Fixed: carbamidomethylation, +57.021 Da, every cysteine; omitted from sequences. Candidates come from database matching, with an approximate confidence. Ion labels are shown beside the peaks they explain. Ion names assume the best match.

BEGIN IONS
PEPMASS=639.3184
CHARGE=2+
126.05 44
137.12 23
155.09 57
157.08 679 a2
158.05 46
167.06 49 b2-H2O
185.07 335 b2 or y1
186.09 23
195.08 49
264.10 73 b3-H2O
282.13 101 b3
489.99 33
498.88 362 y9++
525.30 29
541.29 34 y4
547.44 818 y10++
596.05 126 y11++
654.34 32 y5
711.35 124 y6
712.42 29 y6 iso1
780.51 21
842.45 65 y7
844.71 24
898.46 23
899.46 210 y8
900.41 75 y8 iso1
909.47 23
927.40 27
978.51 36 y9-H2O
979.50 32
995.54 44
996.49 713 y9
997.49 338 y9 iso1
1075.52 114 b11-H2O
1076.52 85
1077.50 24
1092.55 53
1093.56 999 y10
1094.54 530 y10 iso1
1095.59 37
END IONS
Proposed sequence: SPPPGMGLNQNR[Label:13C(6)15N(4)]
Certainty: 0.99
Mods: a heavy SILAC label on R12; Explained intensity: 89%; Cleavages seen: 8 of 11; Protein match: Splicing factor, proline- and glutamine-rich (SFPQ, P23246); Residues: 33-44; Taxon: Homo sapiens; Neutral mass: 1276.622 Da; Order taken from the database: N9-R12

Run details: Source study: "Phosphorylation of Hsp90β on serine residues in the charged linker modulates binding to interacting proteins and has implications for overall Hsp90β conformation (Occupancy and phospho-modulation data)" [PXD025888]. Sample species: Homo sapiens. Which instrument? Orbitrap Fusion. Fragment masses are of low resolution, good to about 0.5 m/z.